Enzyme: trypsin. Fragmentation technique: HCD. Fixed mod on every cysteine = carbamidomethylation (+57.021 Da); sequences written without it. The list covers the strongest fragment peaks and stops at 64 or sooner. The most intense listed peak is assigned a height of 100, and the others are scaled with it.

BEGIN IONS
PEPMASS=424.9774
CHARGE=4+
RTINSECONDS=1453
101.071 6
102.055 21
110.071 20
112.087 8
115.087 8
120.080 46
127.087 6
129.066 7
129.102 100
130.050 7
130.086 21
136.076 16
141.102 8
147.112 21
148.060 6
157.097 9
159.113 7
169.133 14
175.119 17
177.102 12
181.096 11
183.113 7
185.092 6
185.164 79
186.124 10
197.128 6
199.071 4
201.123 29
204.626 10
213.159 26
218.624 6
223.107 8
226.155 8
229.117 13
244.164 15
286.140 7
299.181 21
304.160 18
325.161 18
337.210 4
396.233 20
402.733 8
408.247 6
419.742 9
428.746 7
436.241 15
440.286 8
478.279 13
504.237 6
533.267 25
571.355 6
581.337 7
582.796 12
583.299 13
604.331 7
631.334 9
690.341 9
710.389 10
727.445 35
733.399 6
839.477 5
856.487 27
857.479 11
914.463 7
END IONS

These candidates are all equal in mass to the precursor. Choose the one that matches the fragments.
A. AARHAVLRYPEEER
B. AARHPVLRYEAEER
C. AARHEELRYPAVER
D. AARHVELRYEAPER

Answer B: AARHPVLRYEAEER. Series b and y, matched ions: 6 for A, 9 for B, 6 for C and 6 for D.

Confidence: very strong
Matched peaks:
b7-18: 727.445
y8(2+): 533.267
b3: 299.181
imm(E): 102.055
imm(H): 110.071
y2: 304.160
y1: 175.119
imm(Y): 136.076
b4: 436.241
y9(2+)+i: 583.299
y9(2+): 582.796
y10(2+): 631.334
a2: 115.087
imm(R-17): 112.087
y4: 504.237
b4(2+): 218.624
a4: 408.247